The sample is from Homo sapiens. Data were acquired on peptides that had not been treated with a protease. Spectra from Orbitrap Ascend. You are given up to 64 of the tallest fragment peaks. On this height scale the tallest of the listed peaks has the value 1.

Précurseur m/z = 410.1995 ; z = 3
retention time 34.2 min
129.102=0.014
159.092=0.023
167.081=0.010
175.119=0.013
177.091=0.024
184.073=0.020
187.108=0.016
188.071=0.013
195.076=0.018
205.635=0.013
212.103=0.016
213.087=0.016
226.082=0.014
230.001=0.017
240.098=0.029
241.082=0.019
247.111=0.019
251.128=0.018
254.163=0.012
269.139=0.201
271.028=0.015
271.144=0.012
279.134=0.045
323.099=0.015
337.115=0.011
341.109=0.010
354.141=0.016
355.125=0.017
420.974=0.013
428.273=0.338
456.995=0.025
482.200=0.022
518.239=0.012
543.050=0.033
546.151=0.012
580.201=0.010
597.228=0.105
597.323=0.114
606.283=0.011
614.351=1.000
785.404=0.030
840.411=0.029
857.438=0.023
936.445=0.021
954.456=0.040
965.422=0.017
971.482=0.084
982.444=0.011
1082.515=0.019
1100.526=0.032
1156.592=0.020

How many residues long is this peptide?
Number of residues: 9.

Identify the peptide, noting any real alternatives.
QENQDPRRW
Match probability: 99%

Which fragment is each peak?
159.092 (immonium W), 213.087 (DP internal), 240.098 (b2-H2O), 241.082 (b2-NH3), 254.163 (PR internal), 354.141 (b3-H2O), 355.125 (b3-NH3), 482.200 (b4-H2O), 597.228 (b5-H2O), 597.323 (y4-NH3), 614.351 (y4), 840.411 (y6-NH3), 857.438 (y6), 954.456 (y7-NH3), 971.482 (y7), 1082.515 (y8-H2O), 1100.526 (y8)